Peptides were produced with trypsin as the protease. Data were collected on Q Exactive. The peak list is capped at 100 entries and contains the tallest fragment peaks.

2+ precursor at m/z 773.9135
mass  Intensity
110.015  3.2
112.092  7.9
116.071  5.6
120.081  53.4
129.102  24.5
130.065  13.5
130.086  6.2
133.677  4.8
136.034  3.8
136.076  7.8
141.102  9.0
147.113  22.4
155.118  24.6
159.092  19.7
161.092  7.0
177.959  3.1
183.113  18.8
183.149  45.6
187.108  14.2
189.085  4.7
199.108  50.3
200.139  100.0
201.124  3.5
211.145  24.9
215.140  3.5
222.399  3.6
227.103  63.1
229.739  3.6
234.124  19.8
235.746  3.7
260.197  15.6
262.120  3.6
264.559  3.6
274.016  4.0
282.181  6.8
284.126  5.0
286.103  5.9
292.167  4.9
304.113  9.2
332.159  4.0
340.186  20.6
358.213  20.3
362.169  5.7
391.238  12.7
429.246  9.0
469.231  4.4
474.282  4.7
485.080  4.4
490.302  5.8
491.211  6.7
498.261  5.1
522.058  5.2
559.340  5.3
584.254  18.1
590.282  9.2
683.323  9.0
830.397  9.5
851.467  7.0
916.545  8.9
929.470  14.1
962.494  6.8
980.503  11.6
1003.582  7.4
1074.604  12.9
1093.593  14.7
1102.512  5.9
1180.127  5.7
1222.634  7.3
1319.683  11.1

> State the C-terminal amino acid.
K = lysine.

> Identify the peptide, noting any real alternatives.
1. NIPEIEDVFVMLK | near certain

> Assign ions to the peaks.
120.081 F immonium, 129.102 y1-18, 130.086 y1-17, 147.113 y1, 200.139 a2, 260.197 y2, 340.186 internal IPE, 362.169 internal DVF, 391.238 y3, 469.231 internal PEIE, 490.302 y4, 491.211 internal EDVF, 584.254 internal PEIED, 683.323 internal PEIEDV, 851.467 y7, 962.494 y8-18, 980.503 y8, 1093.593 y9, 1222.634 y10, 1319.683 y11

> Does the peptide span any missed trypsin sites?
No site was missed.

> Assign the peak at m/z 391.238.
The peak at m/z 391.238 is y3: the last 3 residues (MLK), charge 1+.